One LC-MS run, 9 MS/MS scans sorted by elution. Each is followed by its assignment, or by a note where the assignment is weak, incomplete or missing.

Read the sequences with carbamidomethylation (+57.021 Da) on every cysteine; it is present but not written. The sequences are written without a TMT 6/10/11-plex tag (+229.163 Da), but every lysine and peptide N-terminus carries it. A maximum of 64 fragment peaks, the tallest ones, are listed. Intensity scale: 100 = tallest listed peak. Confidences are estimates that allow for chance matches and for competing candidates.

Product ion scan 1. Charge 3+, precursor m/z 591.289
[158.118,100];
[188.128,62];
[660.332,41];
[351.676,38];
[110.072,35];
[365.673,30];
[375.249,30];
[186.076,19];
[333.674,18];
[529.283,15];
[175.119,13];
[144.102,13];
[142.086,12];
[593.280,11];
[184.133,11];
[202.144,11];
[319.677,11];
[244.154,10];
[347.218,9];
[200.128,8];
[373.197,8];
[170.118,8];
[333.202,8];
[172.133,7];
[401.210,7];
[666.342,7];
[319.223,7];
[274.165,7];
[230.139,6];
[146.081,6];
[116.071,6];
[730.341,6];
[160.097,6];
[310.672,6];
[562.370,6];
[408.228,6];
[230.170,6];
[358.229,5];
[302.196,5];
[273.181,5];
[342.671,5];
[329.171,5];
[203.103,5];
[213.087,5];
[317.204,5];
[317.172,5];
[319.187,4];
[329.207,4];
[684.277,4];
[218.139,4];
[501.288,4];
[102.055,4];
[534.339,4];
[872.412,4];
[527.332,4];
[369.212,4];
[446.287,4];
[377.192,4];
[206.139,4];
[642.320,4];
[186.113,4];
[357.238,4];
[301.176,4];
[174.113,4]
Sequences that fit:
1. SM(ox)EHVAPDPTGTER (confidence 0.90)
Matched peaks: 175.12 -> y1, 660.33 -> y6, 872.41 -> y8, 317.20 -> b1, 593.28 -> b3, 730.34 -> b4, 365.67 -> b4²⁺, 642.32 -> y6-H2O, 529.28 -> b3-CH4SO, 666.34 -> b4-CH4SO, 102.06 -> E immonium, 110.07 -> H immonium, 230.17 -> cleaved tag

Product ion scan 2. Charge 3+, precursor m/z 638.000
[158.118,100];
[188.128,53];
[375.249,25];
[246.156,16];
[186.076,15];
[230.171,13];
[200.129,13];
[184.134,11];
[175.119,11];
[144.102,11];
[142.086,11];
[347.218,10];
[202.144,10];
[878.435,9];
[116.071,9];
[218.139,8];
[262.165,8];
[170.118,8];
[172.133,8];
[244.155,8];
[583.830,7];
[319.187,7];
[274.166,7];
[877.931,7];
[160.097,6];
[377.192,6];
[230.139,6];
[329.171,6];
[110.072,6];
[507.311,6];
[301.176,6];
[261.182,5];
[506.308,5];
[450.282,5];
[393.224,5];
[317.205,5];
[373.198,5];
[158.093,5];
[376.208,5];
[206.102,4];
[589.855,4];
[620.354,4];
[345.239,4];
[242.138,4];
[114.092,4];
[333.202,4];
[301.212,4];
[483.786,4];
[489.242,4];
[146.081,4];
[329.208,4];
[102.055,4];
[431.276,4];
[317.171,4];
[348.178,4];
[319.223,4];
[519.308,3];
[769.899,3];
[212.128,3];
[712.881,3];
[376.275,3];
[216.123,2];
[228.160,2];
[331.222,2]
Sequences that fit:
1. SYKEAEQENEAR (confidence 0.90)
Matched peaks: 175.12 -> y1, 246.16 -> y2, 489.24 -> y4, 317.21 -> b1, 483.79 -> b4²⁺, 519.31 -> b5²⁺, 583.83 -> b6²⁺, 158.09 -> y1-NH3, 102.06 -> E immonium, 230.17 -> cleaved tag

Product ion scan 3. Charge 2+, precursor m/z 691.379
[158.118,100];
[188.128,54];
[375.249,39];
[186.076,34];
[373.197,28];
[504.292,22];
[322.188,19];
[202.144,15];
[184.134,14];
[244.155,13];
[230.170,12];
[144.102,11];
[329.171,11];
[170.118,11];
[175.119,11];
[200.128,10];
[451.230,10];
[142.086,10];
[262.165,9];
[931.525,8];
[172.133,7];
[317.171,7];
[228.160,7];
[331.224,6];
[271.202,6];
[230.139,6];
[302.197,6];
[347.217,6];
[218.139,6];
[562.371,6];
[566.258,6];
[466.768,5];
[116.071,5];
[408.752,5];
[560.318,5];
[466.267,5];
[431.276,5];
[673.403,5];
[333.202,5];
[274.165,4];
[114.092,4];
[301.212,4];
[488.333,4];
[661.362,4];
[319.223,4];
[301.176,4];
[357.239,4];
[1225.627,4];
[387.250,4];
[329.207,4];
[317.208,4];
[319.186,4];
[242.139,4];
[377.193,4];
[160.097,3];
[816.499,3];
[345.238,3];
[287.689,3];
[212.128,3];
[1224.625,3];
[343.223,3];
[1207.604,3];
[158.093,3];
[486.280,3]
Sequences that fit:
1. NKDDEFR (confidence 0.90)
Matched peaks: 175.12 -> y1, 322.19 -> y2, 451.23 -> y3, 566.26 -> y4, 816.50 -> b3, 931.53 -> b4, 466.27 -> b4²⁺, 158.09 -> y1-NH3, 230.17 -> cleaved tag, 466.77 -> b4²⁺ isotope

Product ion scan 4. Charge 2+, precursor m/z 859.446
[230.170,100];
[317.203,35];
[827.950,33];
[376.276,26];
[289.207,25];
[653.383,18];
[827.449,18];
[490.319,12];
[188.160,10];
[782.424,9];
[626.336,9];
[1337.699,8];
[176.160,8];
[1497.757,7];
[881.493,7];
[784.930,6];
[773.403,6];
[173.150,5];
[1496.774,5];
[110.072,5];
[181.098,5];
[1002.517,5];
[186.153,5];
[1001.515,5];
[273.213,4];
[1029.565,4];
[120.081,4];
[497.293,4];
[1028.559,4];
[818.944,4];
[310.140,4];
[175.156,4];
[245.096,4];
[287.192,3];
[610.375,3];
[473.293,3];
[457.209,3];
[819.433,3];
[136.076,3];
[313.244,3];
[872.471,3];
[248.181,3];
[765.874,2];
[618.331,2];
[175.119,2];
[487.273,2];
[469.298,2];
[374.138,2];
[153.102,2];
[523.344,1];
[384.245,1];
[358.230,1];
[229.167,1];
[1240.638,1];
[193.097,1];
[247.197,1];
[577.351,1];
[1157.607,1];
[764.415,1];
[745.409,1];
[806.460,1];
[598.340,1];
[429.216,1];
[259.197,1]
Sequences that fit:
1. SPM(ox)EFVEYNK (confidence 0.99)
Matched peaks: 376.28 -> y1, 490.32 -> y2, 653.38 -> y3, 782.42 -> y4, 881.49 -> y5, 1028.56 -> y6, 1157.61 -> y7, 317.20 -> b1, 473.29 -> y2-NH3, 764.42 -> y4-H2O, 1240.64 -> y8-CH4SO, 1337.70 -> y9-CH4SO, 497.29 -> b3-CH4SO, 626.34 -> b4-CH4SO, 773.40 -> b5-CH4SO, 872.47 -> b6-CH4SO, 1001.52 -> b7-CH4SO, 289.21 -> a1, 827.45 -> precursor-CH4SO²⁺, 374.14 -> internal-PM(ox)E, 120.08 -> F immonium, 136.08 -> Y immonium, 230.17 -> cleaved tag, 827.95 -> precursor-CH4SO²⁺ isotope, 1002.52 -> b7-CH4SO isotope, 1029.57 -> y6 isotope

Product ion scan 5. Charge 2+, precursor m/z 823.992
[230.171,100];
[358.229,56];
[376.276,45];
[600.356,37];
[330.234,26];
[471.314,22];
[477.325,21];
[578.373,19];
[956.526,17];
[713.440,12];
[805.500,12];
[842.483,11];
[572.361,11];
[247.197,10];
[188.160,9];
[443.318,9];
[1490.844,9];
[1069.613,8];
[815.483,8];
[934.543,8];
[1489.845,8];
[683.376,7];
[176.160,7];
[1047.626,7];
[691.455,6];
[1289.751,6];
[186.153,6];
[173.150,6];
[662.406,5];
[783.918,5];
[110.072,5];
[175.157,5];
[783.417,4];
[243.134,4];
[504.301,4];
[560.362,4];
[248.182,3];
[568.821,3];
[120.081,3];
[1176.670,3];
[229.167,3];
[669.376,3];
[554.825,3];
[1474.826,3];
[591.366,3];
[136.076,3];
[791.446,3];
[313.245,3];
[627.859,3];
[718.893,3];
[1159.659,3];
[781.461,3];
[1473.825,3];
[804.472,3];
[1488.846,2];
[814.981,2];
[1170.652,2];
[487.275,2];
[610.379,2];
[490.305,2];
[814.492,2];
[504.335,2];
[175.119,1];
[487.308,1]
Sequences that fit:
1. QLELENLTTK (confidence 0.99)
Matched peaks: 376.28 -> y1, 477.33 -> y2, 578.37 -> y3, 691.46 -> y4, 805.50 -> y5, 934.54 -> y6, 1047.63 -> y7, 1176.67 -> y8, 1289.75 -> y9, 358.23 -> b1, 471.31 -> b2, 600.36 -> b3, 713.44 -> b4, 842.48 -> b5, 956.53 -> b6, 1069.61 -> b7, 1170.65 -> b8, 560.36 -> y3-H2O, 330.23 -> a1, 443.32 -> a2, 572.36 -> a3, 814.49 -> a5, 814.98 -> precursor-H2O²⁺, 815.48 -> precursor-NH3²⁺, 243.13 -> internal-LE, 230.17 -> cleaved tag

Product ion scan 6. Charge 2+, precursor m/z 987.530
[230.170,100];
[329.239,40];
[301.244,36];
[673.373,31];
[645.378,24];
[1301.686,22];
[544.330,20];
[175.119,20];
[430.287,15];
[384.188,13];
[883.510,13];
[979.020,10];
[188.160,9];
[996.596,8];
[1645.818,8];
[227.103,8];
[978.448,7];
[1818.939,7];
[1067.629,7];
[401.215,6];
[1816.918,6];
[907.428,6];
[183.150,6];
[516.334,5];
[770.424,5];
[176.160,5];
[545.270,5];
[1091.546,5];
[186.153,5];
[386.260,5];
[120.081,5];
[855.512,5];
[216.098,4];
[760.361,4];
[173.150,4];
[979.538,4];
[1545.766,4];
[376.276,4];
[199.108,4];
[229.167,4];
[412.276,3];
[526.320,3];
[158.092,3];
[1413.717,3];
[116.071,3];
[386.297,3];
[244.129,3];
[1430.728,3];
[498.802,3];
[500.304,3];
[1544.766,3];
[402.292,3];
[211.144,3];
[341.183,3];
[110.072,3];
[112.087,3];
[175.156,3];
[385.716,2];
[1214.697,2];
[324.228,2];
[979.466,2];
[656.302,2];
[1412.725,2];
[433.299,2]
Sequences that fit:
1. VTNEPILAFSQGSPER (confidence 0.99)
Matched peaks: 175.12 -> y1, 401.22 -> y3, 545.27 -> y5, 760.36 -> y7, 907.43 -> y8, 1091.55 -> y10, 1301.69 -> y12, 1430.73 -> y13, 1544.77 -> y14, 1645.82 -> y15, 329.24 -> b1, 430.29 -> b2, 544.33 -> b3, 673.37 -> b4, 770.42 -> b5, 883.51 -> b6, 996.60 -> b7, 1067.63 -> b8, 1214.70 -> b9, 158.09 -> y1-NH3, 384.19 -> y3-NH3, 656.30 -> y6-NH3, 1412.73 -> y13-H2O, 412.28 -> b2-H2O, 526.32 -> b3-H2O, 301.24 -> a1, 402.29 -> a2, 516.33 -> a3, 645.38 -> a4, 855.51 -> a6, 979.02 -> precursor-NH3²⁺, 183.15 -> internal-PI-CO, 199.11 -> internal-EP-CO, 211.14 -> internal-PI, 216.10 -> internal-TN, 227.10 -> internal-EP, 324.23 -> internal-PIL, 112.09 -> R-NH3 immonium, 120.08 -> F immonium, 230.17 -> cleaved tag, 1413.72 -> y13-H2O isotope, 1545.77 -> y14 isotope

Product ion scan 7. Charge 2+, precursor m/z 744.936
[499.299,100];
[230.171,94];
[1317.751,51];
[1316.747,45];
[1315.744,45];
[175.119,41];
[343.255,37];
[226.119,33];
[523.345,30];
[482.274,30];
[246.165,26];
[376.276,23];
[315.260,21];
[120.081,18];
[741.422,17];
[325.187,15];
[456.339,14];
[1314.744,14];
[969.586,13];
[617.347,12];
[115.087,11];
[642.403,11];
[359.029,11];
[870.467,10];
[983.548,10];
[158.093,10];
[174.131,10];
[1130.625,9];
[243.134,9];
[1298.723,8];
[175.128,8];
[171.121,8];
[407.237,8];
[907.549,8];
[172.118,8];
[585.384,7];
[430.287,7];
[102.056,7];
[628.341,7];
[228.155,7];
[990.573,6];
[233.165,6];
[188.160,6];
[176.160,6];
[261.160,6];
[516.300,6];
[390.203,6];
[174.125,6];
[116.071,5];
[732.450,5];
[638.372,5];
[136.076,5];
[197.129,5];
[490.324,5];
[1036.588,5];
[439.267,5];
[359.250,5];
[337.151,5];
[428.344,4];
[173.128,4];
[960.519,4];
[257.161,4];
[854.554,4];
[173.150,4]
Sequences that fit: no reliable match

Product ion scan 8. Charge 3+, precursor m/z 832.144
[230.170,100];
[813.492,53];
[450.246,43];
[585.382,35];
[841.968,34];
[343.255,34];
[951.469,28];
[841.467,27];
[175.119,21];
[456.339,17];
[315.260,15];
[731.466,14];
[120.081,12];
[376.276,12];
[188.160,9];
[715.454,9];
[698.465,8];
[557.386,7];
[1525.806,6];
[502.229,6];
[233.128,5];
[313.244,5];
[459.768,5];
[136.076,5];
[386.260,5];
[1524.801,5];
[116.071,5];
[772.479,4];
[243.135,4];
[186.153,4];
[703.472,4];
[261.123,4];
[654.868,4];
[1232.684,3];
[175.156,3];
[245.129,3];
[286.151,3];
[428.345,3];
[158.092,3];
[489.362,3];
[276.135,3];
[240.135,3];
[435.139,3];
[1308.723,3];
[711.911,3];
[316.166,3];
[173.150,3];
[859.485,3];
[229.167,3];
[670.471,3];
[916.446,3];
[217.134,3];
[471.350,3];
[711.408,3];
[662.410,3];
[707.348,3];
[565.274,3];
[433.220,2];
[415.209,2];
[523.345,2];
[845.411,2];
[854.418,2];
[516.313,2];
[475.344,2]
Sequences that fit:
1. LLEIDPYLKPFAADFQR (confidence 0.99)
Matched peaks: 175.12 -> y1, 450.25 -> y3, 565.27 -> y4, 707.35 -> y6, 854.42 -> y7, 951.47 -> y8, 1308.72 -> y9, 654.87 -> y9²⁺, 711.41 -> y10²⁺, 841.47 -> y12²⁺, 343.26 -> b1, 456.34 -> b2, 585.38 -> b3, 698.47 -> b4, 813.49 -> b5, 772.48 -> b9²⁺, 158.09 -> y1-NH3, 286.15 -> y2-NH3, 433.22 -> y3-NH3, 315.26 -> a1, 428.35 -> a2, 557.39 -> a3, 670.47 -> a4, 217.13 -> internal-PF-CO, 233.13 -> internal-PY-CO, 243.14 -> internal-LE, 245.13 -> internal-PF, 261.12 -> internal-PY, 276.14 -> internal-FQ, 316.17 -> internal-PFA, 471.35 -> internal-LK, 502.23 -> internal-PFAAD, 731.47 -> internal-PYLK, 120.08 -> F immonium, 136.08 -> Y immonium, 230.17 -> cleaved tag, 711.91 -> y10²⁺ isotope, 841.97 -> y12²⁺ isotope

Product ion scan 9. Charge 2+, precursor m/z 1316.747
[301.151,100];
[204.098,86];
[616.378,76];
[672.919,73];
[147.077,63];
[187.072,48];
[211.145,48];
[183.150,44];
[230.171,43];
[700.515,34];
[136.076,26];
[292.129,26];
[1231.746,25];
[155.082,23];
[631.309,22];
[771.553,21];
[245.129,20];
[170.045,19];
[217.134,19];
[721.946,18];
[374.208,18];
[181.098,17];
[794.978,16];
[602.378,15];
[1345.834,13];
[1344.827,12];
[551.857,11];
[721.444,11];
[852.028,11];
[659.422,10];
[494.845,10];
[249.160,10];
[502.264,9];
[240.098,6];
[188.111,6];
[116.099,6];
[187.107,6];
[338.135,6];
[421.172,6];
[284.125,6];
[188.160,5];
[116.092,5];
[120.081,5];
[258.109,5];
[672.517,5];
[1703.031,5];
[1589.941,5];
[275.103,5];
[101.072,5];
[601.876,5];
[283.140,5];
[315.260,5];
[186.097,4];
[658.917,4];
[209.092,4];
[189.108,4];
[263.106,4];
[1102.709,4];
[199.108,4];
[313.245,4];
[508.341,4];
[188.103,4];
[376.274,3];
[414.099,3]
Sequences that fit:
1. LKAPFSELPFLPLYQEPGQ (confidence 0.99)
Matched peaks: 147.08 -> y1, 204.10 -> y2, 301.15 -> y3, 700.52 -> b2, 771.55 -> b3, 1102.71 -> b6, 1231.75 -> b7, 1344.83 -> b8, 721.44 -> b9²⁺, 794.98 -> b10²⁺, 187.07 -> y2-NH3, 283.14 -> y3-H2O, 284.13 -> y3-NH3, 315.26 -> a1, 672.52 -> a2, 155.08 -> internal-PG, 183.15 -> internal-LP-CO, 211.15 -> internal-LP, 217.13 -> internal-PF-CO, 240.10 -> internal-QE-H2O, 245.13 -> internal-PF, 258.11 -> internal-QE, 292.13 -> internal-YQ, 374.21 -> internal-PLY, 421.17 -> internal-YQE, 502.26 -> internal-PLYQ, 631.31 -> internal-PLYQE, 101.07 -> Q immonium, 120.08 -> F immonium, 136.08 -> Y immonium, 230.17 -> cleaved tag, 721.95 -> b9²⁺ isotope, 1345.83 -> b8 isotope

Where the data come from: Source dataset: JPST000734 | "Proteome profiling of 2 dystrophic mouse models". Sample from Mus musculus. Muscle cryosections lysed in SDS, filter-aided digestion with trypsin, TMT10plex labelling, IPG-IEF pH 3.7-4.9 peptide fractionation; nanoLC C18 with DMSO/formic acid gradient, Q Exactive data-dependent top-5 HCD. Conditions of this sample: strain: C57BL/6 background; material: tibialis anterior muscle; health: mixed: healthy and Duchenne muscular dystrophy models; time: 16 weeks of age; multiplexed genotypes: wild type, mdx, mdx52 (3 mice each); fraction: IEF fraction 53. The proteins were cleaved with trypsin. Tandem mass spectra were obtained on Q Exactive by means of HCD fragmentation.